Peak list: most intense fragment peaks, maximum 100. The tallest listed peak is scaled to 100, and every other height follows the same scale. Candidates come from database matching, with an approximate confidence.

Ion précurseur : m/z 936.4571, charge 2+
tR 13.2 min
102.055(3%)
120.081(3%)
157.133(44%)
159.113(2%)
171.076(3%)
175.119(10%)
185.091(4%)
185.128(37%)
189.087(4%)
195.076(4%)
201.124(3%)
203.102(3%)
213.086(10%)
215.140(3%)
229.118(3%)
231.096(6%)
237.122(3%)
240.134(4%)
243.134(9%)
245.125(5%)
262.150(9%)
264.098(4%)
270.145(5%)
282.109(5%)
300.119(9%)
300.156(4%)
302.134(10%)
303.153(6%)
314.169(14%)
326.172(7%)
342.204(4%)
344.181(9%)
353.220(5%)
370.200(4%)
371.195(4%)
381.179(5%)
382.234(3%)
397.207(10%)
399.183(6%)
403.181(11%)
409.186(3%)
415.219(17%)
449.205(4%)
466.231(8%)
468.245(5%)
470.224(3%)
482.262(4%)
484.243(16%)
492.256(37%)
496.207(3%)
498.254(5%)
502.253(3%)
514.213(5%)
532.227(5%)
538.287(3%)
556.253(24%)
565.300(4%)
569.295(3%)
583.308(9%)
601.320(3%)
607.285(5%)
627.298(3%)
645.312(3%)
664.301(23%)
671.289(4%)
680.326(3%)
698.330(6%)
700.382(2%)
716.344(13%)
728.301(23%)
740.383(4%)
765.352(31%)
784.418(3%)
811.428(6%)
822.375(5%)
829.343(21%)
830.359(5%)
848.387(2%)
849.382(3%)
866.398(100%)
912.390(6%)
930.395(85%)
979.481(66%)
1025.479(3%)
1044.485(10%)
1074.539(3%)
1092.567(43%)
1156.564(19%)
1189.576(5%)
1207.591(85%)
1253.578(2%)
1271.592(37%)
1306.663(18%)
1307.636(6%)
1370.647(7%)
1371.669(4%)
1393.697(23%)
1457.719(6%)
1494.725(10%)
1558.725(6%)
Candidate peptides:
1. ALETSVDLITTGDFM[Oxidation]SR | 0.99
Modifications: oxidation on M15
Chemical formula: C79H130N20O30S
Calculated mass: 1870.8982 Da
Share of listed intensity explained: 78%
Cleavages seen: 13 of 16
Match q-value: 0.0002
Observed mass: 1870.900 Da
Order not fixed by the main ion series: A1-L2, G12-D13
Ions assigned: 102.055: imm. E | 120.081: imm. F | 157.133: a2 | 175.119: y1 | 185.128: b2 | 245.125: y2-NH3 | 262.150: y2 | 302.134: int. SVD | 314.169: b3 | 326.172: int. LET-H2O | 342.204: int. DLI | 344.181: int. LET | 397.207: b4-H2O | 403.181: int. TSVD | 409.186: y3 | 415.219: b4 | 484.243: b5-H2O | 492.256: y4-CH4SO | 502.253: b5 | 556.253: y4 | 583.308: b6-H2O | 601.320: b6 | 607.285: y5-CH4SO | 627.298: y11-H2O++ | 664.301: y6-CH4SO | 698.330: b7-H2O | 716.344: b7 | 728.301: y6 | 765.352: y7-CH4SO | 829.343: y7 | 866.398: y8-CH4SO | 912.390: y8-H2O | 930.395: y8 | 979.481: y9-CH4SO | 1025.479: y9-H2O | 1092.567: y10-CH4SO | 1156.564: y10 | 1207.591: y11-CH4SO | 1253.578: y11-H2O | 1271.592: y11 | 1306.663: y12-CH4SO | 1370.647: y12 | 1393.697: y13-CH4SO | 1558.725: y14

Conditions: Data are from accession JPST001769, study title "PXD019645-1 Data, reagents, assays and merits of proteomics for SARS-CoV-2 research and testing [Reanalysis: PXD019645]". Peptides were produced with trypsin as the protease. Note that the instrument was Orbitrap Fusion Lumos.